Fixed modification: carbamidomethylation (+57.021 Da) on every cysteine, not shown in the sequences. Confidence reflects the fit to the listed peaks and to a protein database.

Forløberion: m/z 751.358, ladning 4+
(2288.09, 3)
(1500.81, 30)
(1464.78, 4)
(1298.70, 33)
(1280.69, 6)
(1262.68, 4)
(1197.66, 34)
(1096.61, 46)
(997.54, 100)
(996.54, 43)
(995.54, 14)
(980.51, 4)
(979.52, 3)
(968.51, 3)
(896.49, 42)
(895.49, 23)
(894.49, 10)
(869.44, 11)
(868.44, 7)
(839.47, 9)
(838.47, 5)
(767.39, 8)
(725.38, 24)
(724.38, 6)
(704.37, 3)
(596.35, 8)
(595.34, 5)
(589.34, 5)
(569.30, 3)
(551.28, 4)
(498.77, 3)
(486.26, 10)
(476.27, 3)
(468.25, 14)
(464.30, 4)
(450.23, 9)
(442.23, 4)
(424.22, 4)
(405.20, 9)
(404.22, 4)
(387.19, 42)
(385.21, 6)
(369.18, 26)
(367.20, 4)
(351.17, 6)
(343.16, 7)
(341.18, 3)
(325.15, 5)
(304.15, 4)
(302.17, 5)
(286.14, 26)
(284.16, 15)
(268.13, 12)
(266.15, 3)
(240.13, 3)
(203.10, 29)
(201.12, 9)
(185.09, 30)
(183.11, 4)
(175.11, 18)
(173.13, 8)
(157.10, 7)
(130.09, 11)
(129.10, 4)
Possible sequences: {"VTEQQEVNTEVHREEVEFDDGKATGR": "60%", "another sequence or form": "40%"}
Explained peaks:
b2: 201.12
a2: 173.13
a3: 302.17
y6: 589.34
b2-H2O: 183.11
y4: 404.22
y20: 2288.09
y7: 704.37

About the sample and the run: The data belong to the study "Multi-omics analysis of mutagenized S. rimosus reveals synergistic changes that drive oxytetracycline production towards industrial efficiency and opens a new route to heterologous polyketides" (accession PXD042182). The sample derives from Streptomyces rimosus subsp. rimosus. Sample conditions: material: cells. The proteins were cleaved with trypsin. Acquired on Q Exactive HF. Note that fragments of known charge are reported as if singly charged.